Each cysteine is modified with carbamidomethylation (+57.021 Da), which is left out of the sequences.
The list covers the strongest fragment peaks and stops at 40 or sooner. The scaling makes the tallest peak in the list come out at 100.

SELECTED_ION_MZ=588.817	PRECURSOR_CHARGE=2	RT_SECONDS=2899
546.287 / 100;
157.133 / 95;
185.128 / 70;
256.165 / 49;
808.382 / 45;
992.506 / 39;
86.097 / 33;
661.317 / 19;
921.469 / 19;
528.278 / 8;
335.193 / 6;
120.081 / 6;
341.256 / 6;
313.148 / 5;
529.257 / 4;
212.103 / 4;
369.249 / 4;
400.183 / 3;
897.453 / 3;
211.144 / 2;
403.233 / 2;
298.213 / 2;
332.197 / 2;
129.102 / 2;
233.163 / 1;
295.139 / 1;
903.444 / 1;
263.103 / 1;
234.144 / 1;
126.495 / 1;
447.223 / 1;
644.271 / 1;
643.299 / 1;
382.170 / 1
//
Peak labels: 86.10 is immonium L/I; 120.08 is immonium F; 129.10 is y1-H2O+; 157.13 is a2+; 185.13 is b2+; 212.10 is int(PN); 234.14 is y2+; 256.17 is b3+; 263.10 is int(FD); 295.14 is int(PNT-H2O); 298.21 is int(IAL); 313.15 is int(PNT); 332.20 is int(ALF); 335.19 is y3+; 341.26 is a4+; 369.25 is b4+; 400.18 is int(PNTS); 447.22 is int(ALFD); 528.28 is y5-H2O+; 529.26 is y5-NH3+; 546.29 is y5+; 643.30 is y6-H2O+; 661.32 is y6+; 808.38 is y7+; 921.47 is y8+; 992.51 is y9+
Proposed peptide: AIALFDPNTSK
Est. probability: 99%
Intensity explained: 97% | Bonds covered: 7 of 10 | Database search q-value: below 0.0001 | Protein's organism: Sordaria macrospora | Observed mass: 1175.619 Da | Stretches of unproven order: A1-I2, P7-N8, S10-K11

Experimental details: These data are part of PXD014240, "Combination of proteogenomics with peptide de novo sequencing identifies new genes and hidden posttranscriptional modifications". The sample was sourced from Sordaria macrospora. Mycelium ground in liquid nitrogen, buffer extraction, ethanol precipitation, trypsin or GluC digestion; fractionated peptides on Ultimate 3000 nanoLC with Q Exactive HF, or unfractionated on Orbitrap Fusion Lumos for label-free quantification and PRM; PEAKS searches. Sample details: strain: R19027 (wild type); genotype: wild type; genome: PRJNA391581; material: mycelium; time: 7 days; medium: BMM liquid medium; method: trypsin digestion, pH 8. Digestion of the proteins employed trypsin.